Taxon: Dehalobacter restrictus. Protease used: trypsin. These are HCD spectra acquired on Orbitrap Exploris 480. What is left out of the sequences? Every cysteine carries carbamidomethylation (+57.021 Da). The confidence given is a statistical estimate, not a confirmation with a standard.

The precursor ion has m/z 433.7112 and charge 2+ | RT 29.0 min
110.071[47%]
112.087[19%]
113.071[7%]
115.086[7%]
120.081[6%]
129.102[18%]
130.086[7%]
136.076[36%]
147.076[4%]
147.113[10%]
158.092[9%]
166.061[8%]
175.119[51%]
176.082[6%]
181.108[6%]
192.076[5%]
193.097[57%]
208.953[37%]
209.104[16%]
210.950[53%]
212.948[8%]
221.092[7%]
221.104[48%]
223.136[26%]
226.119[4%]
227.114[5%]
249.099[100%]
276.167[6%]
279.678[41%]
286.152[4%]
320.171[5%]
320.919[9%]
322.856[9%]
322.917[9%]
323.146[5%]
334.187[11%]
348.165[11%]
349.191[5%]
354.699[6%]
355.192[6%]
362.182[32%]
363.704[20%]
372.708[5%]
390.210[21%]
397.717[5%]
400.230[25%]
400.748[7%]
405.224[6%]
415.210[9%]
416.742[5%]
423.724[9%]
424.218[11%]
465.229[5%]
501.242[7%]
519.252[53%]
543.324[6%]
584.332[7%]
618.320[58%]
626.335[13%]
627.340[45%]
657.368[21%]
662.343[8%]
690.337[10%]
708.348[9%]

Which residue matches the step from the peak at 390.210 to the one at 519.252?
Measured gap 129.042 versus residue mass 129.043: a match to glutamate (E).

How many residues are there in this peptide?
Peptide length = 7 residues.

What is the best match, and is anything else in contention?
{"[Gln->pyro-Glu]-QHVENTR": 0.98}

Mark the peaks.
| m/z | ion |
|---|---|
| 110.071 | imm H |
| 112.087 | imm R-NH3 |
| 158.092 | y1-NH3 |
| 175.119 | y1 |
| 221.104 | a2 |
| 249.099 | b2 |
| 276.167 | y2 |
| 320.171 | a3 |
| 348.165 | b3 |
| 390.210 | y3 |
| 501.242 | y4-H2O |
| 519.252 | y4 |
| 618.320 | y5 |

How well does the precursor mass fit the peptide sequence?
Theory gives m/z 433.7094; the error is then +4.2 ppm.